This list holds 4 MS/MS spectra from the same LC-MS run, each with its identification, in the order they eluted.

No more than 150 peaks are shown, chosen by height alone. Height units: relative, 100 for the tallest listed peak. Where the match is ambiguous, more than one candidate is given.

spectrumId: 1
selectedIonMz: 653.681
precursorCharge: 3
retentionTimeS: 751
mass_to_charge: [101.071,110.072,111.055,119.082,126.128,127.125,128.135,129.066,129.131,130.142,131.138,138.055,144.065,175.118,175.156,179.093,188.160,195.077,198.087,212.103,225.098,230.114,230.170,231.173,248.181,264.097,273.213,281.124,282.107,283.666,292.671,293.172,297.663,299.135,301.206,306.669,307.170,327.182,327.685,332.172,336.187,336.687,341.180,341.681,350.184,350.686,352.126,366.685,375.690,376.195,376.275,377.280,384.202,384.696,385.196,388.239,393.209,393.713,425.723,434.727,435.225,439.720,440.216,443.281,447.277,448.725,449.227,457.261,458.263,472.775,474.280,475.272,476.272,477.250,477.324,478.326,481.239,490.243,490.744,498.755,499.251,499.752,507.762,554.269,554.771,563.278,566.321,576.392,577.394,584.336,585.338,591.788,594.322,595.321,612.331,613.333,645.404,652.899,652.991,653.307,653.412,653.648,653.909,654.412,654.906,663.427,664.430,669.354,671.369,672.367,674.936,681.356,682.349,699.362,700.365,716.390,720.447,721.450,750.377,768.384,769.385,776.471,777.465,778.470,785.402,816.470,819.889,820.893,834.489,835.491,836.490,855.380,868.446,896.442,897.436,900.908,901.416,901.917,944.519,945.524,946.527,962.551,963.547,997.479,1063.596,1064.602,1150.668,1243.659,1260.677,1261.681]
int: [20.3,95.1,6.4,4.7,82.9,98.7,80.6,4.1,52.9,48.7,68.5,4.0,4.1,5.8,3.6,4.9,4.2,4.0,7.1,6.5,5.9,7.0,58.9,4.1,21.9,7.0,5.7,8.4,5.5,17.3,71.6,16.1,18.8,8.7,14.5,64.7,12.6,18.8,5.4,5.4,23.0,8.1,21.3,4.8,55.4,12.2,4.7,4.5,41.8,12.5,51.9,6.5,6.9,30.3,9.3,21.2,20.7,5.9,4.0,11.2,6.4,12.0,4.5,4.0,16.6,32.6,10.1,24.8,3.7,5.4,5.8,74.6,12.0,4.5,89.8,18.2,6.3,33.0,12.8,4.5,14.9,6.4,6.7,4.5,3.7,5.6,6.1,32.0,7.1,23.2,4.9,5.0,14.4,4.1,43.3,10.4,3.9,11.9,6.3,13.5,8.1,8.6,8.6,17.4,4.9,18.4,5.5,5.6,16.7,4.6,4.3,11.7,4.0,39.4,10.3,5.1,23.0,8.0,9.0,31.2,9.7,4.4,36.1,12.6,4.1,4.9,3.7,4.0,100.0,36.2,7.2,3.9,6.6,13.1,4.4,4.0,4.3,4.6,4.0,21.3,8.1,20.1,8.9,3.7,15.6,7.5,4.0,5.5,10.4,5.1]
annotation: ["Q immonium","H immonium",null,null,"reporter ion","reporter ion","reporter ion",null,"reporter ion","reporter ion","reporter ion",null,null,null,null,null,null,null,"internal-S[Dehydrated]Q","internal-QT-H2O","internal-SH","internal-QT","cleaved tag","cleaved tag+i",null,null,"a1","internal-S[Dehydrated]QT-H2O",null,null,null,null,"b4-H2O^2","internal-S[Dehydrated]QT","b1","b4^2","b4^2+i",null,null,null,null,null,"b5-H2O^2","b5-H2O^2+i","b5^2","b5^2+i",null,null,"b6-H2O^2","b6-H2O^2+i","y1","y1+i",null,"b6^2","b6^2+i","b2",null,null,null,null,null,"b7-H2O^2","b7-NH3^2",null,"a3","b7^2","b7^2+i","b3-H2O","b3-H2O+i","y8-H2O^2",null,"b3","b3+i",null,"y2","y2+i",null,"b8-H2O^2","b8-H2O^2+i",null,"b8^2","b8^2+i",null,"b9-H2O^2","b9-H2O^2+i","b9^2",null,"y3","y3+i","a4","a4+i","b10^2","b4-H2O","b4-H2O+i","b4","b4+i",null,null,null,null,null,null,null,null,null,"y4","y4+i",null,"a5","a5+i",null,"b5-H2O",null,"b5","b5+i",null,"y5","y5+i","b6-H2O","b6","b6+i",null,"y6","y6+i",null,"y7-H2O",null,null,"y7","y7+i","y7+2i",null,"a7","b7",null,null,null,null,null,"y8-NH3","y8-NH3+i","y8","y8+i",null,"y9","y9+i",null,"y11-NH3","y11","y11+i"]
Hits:
1) [TMT6plex]-ASSHSS[Dehydrated]QTQGGGSVTK[TMT6plex]	strong
Molecular formula: C75[13C]8H137N23[15N]2O29

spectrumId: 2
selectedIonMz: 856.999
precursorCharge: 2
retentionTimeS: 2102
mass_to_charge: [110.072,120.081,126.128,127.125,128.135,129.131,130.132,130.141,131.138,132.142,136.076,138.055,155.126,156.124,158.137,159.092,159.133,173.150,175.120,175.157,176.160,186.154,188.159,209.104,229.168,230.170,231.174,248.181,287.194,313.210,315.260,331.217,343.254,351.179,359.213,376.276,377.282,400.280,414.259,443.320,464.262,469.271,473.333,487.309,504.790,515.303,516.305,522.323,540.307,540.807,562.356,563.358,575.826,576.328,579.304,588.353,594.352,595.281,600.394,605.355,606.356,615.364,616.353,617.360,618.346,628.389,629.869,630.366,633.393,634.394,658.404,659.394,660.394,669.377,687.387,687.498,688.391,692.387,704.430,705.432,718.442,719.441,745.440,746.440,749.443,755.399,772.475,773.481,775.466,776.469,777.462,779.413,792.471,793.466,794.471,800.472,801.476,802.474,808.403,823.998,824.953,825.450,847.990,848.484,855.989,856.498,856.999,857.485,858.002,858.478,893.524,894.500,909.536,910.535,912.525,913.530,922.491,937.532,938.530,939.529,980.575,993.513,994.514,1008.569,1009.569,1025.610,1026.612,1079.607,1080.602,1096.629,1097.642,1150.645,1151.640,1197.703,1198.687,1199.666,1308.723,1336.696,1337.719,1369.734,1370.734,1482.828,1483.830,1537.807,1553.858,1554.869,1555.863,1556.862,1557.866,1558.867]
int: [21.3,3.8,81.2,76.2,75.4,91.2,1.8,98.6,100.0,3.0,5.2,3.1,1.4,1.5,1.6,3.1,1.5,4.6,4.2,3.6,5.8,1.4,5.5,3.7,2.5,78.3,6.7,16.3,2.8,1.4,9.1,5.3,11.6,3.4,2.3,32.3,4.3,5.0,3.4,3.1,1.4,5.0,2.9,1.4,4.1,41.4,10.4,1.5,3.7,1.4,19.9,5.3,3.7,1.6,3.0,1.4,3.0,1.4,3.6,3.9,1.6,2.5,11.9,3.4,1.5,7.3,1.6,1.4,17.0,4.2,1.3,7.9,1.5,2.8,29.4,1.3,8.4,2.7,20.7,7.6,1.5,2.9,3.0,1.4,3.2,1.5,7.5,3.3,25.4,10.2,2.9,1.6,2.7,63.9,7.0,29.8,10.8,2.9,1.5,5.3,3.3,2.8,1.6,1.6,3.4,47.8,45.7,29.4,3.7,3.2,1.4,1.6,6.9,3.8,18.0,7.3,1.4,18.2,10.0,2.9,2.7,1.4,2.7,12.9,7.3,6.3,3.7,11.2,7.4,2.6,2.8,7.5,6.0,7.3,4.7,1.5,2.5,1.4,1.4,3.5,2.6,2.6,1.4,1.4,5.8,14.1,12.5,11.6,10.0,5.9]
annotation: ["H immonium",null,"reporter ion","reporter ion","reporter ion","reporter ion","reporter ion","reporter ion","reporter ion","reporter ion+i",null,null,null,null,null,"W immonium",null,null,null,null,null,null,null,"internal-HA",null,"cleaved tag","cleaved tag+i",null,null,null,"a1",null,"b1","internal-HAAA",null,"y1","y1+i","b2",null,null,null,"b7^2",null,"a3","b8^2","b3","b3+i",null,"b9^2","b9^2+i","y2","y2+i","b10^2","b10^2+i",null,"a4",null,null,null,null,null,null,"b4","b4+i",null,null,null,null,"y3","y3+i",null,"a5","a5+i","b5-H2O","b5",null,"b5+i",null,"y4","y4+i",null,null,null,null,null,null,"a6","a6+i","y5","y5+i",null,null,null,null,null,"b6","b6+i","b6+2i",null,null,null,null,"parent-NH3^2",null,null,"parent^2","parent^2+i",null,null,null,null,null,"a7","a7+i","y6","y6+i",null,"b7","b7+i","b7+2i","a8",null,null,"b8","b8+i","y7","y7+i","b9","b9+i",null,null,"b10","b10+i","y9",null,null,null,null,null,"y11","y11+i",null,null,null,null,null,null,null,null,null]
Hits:
1) [TMT6plex]-LGDTALHAAAWK[TMT6plex] at M+1	very strong
Molecular formula: C73[13C]8H128N18[15N]2O20 | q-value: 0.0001

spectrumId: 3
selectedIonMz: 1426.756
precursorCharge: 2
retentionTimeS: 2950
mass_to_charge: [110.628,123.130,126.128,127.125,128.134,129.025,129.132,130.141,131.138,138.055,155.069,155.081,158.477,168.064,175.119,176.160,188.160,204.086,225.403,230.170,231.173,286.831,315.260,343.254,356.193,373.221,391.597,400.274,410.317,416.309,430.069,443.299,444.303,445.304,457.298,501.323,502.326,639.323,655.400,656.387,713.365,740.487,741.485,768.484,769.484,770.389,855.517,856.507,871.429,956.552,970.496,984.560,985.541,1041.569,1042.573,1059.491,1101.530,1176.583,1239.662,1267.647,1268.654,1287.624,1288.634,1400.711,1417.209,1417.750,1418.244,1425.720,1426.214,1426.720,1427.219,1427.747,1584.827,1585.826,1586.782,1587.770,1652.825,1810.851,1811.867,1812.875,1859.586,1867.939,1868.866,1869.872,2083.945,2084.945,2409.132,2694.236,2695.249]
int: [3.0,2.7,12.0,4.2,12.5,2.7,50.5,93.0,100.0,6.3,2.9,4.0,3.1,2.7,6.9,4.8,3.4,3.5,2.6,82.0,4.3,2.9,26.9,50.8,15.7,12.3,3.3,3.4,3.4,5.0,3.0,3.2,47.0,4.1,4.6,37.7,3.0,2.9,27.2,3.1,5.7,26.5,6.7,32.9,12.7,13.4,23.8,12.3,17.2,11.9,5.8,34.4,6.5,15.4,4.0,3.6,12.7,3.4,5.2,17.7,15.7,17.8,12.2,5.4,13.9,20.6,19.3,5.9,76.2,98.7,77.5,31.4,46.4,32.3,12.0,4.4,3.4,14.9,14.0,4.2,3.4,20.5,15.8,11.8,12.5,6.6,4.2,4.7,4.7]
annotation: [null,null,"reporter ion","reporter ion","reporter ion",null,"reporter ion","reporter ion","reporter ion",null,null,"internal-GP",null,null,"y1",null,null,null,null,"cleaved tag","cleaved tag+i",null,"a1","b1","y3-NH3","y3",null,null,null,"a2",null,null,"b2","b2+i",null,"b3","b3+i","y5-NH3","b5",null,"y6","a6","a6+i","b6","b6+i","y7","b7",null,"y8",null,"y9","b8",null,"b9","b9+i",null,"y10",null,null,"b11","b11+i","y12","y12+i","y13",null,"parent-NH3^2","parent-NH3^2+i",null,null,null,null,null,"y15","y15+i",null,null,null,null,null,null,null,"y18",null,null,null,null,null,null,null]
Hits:
1) [TMT6plex]-LTGPGLSEGPEPSISVMVTGGPWPTR at M+1	very strong
Molecular formula: C124[13C]4H204N31[15N]O39S | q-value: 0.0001

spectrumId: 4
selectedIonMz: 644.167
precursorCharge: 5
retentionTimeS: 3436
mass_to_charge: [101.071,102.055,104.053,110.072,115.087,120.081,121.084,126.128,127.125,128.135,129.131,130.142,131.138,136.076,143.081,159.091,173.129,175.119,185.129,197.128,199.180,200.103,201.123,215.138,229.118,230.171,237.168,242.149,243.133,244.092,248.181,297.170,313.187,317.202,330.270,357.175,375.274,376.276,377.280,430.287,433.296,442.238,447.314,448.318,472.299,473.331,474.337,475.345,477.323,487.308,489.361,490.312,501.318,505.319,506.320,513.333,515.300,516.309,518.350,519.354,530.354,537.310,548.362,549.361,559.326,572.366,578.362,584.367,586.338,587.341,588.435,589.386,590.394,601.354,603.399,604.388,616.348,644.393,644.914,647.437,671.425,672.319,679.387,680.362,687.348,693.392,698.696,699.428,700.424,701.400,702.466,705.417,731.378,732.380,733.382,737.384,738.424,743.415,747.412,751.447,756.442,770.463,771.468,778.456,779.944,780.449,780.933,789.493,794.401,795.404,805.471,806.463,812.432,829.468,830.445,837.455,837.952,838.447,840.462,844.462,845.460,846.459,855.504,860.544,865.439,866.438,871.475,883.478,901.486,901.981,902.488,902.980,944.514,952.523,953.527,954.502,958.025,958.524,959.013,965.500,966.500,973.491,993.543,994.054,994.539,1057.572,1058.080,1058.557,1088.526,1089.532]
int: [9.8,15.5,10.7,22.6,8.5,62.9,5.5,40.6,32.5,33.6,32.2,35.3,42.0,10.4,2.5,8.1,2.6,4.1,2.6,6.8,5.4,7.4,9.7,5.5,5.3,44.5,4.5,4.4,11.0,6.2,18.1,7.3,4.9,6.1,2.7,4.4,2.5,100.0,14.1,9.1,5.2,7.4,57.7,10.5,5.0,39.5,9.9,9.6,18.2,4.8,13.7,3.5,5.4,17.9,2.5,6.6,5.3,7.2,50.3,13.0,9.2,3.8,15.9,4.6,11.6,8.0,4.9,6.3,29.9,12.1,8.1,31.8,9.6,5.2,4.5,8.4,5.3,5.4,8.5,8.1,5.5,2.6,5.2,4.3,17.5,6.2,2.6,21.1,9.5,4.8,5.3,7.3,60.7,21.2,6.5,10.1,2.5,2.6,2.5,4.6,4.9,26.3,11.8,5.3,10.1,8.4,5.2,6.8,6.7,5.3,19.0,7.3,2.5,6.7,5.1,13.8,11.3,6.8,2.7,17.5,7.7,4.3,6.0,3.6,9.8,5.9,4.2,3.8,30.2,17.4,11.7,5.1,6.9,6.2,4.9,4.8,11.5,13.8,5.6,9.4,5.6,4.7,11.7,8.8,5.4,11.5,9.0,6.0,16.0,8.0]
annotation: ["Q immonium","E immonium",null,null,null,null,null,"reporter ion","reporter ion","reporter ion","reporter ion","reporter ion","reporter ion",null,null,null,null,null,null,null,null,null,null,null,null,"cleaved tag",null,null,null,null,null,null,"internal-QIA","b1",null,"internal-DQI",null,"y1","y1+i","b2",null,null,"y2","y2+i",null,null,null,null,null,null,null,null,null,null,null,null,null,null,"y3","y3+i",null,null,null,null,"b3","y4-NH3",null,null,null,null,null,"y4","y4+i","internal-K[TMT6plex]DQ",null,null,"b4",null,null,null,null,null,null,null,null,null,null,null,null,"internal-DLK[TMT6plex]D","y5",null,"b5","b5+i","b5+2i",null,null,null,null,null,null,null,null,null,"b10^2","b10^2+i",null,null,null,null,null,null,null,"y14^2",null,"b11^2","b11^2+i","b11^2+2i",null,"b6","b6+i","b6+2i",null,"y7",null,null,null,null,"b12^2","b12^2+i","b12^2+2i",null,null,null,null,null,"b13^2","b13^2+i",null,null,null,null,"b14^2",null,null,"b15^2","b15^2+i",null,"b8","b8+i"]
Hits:
1) [TMT6plex]-SLEGDLEDLK[TMT6plex]DQIAQLEASLAAAK[TMT6plex] at M+1	very strong
Molecular formula: C132[13C]12H242N31[15N]3O47 | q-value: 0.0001

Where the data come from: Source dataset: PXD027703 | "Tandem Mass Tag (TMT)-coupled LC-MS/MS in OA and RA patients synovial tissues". The sample comes from Homo sapiens. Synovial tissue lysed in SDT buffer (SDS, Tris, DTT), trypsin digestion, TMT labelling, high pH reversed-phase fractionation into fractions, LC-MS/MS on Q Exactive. Recorded for this sample: run type: fraction series; material: synovial tissue; mixed groups: rheumatoid arthritis pools and osteoarthritis pools; extract: high pH reversed-phase peptide fraction. enzyme=trypsin. Fragmentation by HCD; spectra measured on Q Exactive.